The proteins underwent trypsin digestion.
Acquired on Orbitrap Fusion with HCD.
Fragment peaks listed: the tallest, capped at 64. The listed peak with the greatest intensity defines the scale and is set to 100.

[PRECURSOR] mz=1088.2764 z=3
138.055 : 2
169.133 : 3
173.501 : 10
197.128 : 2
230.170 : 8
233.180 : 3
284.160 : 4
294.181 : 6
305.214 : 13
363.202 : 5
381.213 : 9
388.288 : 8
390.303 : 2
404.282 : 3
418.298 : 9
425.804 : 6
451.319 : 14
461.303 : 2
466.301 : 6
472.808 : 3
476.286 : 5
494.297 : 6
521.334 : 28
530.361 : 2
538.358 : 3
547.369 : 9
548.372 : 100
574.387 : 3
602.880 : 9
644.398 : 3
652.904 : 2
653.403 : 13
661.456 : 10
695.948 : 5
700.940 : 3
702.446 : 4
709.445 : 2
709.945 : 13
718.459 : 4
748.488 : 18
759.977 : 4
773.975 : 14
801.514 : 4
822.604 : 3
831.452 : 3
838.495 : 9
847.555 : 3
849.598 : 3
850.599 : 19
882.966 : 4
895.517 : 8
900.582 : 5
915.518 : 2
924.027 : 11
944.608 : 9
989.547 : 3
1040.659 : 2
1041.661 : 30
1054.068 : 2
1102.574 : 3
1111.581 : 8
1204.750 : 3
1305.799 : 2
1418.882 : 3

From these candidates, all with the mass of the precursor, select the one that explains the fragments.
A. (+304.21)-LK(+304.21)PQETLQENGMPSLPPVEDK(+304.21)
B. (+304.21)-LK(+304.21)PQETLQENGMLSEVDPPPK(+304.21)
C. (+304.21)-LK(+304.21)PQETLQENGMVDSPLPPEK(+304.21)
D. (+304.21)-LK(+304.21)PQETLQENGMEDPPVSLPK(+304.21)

D; (+304.21)-LK(+304.21)PQETLQENGMEDPPVSLPK(+304.21).

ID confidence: secure
Identified fragments:
ion	m/z
internal PV-CO	169.133
internal PV	197.128
internal PVS	284.160
internal PPV	294.181
tag ion	305.214
internal PPVS	381.213
a1	390.303
b1	418.298
b2(2+)	425.804
y1	451.319
y6(2+)	472.808
internal PPVSL	494.297
y7(2+)	521.334
y2-H2O	530.361
b4(2+)	538.358
y2	548.372
b5(2+)	602.880
b6-H2O(2+)	644.398
b6(2+)	653.403
y3	661.456
b7-H2O(2+)	700.940
b7(2+)	709.945
y4	748.488
b8(2+)	773.975
a2	822.604
b9(2+)	838.495
y5	847.555
b2	850.599
b10(2+)	895.517
b11-NH3(2+)	915.518
b11(2+)	924.027
y6	944.608
b12(2+)	989.547
y7	1041.661
b13(2+)	1054.068
b14-H2O(2+)	1102.574
b14(2+)	1111.581
b5	1204.750
b6	1305.799
b7	1418.882